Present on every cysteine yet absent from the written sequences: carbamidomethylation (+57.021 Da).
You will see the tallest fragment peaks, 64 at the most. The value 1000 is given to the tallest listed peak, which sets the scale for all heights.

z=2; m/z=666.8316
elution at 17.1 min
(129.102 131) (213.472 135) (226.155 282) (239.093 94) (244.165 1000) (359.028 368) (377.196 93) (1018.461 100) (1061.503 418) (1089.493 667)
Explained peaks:
* 244.165 = y2
* 1089.493 = b11
* 1061.503 = a11
* 226.155 = y2-H2O
* 129.102 = y1-H2O
* 1018.461 = b10
* 377.196 = b3
Top candidate: GYRPAEAESGAPK - probable, 90%
Chemical formula: C57H89N17O20 | Calculated monoisotopic mass: 1331.6470 Da | Precursor error: +1.3 ppm | Share of listed intensity explained: 82% | Bonds covered: 3 of 12 | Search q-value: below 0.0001 | Observed mass: 1331.649 Da | Residues the ladder does not order: G1-R3, P4-G10, P12-K13

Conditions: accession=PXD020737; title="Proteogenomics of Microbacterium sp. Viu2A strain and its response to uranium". Sample: Microbacterium sp. Shotgun proteomics of the bacterium Microbacterium sp. Viu2A exposed to 10 µM uranyl nitrate versus an unexposed control. Cells were sampled 30 min, 4 h and 24 h after exposure, and proteins were identified against a database derived from the strain's complete genome. Sample conditions: strain: Viu2A. Digested with trypsin. Instrument | Q Exactive HF.